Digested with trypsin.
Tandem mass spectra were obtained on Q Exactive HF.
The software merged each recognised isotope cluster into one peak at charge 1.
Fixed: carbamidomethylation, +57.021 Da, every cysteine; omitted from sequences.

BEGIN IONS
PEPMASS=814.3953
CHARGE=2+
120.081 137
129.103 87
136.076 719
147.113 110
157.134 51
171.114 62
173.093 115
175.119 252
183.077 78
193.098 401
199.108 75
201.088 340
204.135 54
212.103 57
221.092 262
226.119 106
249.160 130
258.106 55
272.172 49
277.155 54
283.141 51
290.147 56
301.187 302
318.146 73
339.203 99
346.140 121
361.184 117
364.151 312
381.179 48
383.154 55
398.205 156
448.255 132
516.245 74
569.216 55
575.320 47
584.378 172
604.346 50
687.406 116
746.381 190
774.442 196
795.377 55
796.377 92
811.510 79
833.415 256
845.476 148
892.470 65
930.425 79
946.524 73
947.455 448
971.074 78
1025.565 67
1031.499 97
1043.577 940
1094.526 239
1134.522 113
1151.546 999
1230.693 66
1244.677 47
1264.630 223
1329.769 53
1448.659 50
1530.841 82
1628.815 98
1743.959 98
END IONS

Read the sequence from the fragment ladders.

Since the precursor at m/z 814.3953 has charge 2+, its neutral mass is 1626.776 Da.

y ladder as read from the C-terminus, with water plus a proton (19.018) as the base:
y1 175.119: +156.101 = R
y2 290.147: +115.028 = D
y3 361.184: +71.037 = A
y5 575.320: +214.136 = a mass that would fit L/I + T
y7 746.381: +171.061 = a mass that would fit G + N
y8 833.415: +87.034 = S
y9 947.455: +114.040 = N
y10 1094.526: +147.071 = F
y11 1151.546: +57.020 = G
y12 1264.630: +113.084 = L/I
Last y ion to whole peptide (MH+): 363.15 = unidentified residues

b ladder (N-terminus first), start = proton (1.007):
b2 201.088: +200.081 = a mass that would fit A + E
b3 364.151: +163.063 = Y
b(n) 795.377: +431.226 = unidentified residues

Reading, N- to C-terminus: (200.081 Da)YLGFNS(171.061 Da)(214.136 Da)ADR (unresolved stretches are given as masses). I and L are not distinguished.

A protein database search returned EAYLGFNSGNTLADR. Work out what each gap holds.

The gap of 200.081 is EA, calculated 200.080.
The gap of 171.061 is GN, calculated 171.064.
The gap of 214.136 is TL, calculated 214.132.
The peptide's calculated mass is 1626.764 Da.

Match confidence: 90%
Peak annotations:
ion	m/z
imm F	120.08
imm Y	136.08
int(LG)	171.11
a2	173.09
y1	175.12
b2-18	183.08
b2	201.09
int(YL-28)	249.16
int(YL)	277.16
y2	290.15
b3-18	346.14
y3	361.18
b3	364.15
b5-18	516.25
y5	575.32
y7	746.38
b7	795.38
y8	833.42
y9-17	930.43
y9	947.46
y10	1094.53
y11-17	1134.52
y11	1151.55
y12	1264.63